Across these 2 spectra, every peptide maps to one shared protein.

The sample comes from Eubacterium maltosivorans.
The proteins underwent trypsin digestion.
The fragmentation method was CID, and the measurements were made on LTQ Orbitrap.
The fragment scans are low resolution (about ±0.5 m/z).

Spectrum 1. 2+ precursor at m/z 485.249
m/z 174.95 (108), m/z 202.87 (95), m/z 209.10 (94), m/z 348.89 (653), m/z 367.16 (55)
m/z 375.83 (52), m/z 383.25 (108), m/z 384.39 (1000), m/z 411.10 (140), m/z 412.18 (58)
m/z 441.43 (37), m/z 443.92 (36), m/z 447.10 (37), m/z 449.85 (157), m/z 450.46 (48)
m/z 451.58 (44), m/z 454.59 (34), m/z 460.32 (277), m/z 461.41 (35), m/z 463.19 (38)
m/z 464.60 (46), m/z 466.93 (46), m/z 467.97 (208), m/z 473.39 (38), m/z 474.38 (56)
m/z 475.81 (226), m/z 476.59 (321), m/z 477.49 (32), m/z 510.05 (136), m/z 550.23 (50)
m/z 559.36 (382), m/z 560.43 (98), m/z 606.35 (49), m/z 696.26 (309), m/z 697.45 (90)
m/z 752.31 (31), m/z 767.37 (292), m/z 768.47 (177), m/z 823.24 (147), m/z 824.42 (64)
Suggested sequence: AMAHVNAGAK (0.99)
Marked peaks:
  174.95 a2
  202.87 b2
  348.89 y7(2+)
  383.25 a4
  384.39 y8(2+)
  411.10 b4
  449.85 y9(2+)
  460.32 y5
  461.41 y5 isotope
  476.59 precursor-H2O(2+)
  510.05 b5
  559.36 y6
  560.43 y6 isotope
  606.35 b6-H2O
  696.26 y7
  697.45 y7 isotope
  752.31 b8
  767.37 y8
  768.47 y8 isotope
  823.24 b9
  824.42 b9 isotope

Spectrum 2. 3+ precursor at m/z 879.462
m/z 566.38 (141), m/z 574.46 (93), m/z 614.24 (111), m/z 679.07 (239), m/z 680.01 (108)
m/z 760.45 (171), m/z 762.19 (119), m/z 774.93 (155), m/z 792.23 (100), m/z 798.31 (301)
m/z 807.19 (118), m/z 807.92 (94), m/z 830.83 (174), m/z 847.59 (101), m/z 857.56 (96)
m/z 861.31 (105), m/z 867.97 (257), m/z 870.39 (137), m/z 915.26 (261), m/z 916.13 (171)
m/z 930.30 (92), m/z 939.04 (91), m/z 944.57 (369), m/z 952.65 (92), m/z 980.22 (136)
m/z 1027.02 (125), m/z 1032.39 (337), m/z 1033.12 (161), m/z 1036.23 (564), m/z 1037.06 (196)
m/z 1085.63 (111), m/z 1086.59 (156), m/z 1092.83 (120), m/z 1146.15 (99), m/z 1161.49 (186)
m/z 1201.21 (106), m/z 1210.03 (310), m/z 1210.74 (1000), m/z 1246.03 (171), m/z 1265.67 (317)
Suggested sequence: MLAHLLKYDSAQGTYALADKVEAK (0.99)
Marked peaks:
  566.38 b5
  574.46 y5
  760.45 y7
  798.31 y22(3+)
  939.04 b17(2+)
  944.57 y9
  952.65 b8-H2O
  1032.39 b19(2+)
  1036.23 y19(2+)
  1085.63 b9
  1092.83 y20(2+)
  1201.21 b22-H2O(2+)
  1210.03 b22(2+)
  1265.67 y12

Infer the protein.
Glyceraldehyde-3-phosphate dehydrogenase (gap, A0A4P9CD46).

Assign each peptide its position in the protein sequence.
MLAHLLKYDSAQGTYALADKVEAK (40-63), AMAHVNAGAK (108-117).

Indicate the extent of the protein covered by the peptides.
10% of the sequence (34 out of 337 residues).